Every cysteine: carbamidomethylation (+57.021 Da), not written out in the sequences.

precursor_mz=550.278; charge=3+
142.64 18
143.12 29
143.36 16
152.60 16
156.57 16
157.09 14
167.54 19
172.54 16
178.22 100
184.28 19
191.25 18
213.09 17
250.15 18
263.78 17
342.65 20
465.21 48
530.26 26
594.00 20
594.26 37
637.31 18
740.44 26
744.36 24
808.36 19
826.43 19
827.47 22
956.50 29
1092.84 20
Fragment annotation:
y4+ 465.21
y5+ 594.26
y7+ 808.36
b7+ 740.44
b9+ 956.50
y5-CH4SO+ 530.26
y7-CH4SO+ 744.36
a2+ 143.12
Possible identities:
* GLLKDNVTDVEGNM[+15.9949]K (prob. 90%)
Modified residues: oxidation on M14 | Formula: C68H117N19O26S | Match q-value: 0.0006 | Species: Plasmodium berghei | Observed mass: 1647.812 Da

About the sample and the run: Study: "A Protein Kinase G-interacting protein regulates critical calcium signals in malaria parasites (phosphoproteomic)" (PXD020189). The sample originates from Plasmodium berghei ANKA. The study examines how the cGMP-dependent protein kinase PKG controls calcium signals in malaria parasites through its partner protein ICM1. Phosphoproteomic analysis in Plasmodium berghei gametocytes maps a densely phosphorylated ICM1 region whose phosphorylation depends on PKG activity. Experimental condition: strain: ANKA. The proteins had been digested by trypsin. Instrument = Orbitrap Fusion Lumos.